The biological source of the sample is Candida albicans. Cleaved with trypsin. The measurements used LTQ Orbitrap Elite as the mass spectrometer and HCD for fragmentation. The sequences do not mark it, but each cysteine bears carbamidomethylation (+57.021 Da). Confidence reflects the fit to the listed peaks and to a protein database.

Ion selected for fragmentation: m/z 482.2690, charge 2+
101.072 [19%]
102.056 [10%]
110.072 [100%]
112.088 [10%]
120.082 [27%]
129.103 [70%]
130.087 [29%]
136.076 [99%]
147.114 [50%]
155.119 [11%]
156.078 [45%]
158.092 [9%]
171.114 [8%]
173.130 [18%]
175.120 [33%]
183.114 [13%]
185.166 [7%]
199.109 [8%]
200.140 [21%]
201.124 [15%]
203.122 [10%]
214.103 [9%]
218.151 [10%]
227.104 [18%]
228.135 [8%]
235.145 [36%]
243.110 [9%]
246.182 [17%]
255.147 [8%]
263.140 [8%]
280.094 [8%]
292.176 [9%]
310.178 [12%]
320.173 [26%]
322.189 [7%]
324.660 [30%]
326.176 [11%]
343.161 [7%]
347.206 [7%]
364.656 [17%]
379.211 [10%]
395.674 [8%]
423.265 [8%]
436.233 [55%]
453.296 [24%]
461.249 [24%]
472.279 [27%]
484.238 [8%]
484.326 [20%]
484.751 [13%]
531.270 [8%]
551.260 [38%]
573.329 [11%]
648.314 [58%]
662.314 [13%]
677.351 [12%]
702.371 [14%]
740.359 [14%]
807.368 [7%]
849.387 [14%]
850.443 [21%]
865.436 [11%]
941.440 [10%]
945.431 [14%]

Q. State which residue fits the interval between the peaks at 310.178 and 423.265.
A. The two peaks differ by 113.087; this matches leucine or isoleucine (L/I), residue mass 113.084.

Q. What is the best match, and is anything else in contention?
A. LGQNQLYK
Assignment confidence: 98%

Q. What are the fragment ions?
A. 101.072 = Q immonium; 129.103 = y1-H2O; 130.087 = y1-NH3; 136.076 = Y immonium; 147.114 = y1; 171.114 = b2; 310.178 = y2; 423.265 = y3; 850.443 = y7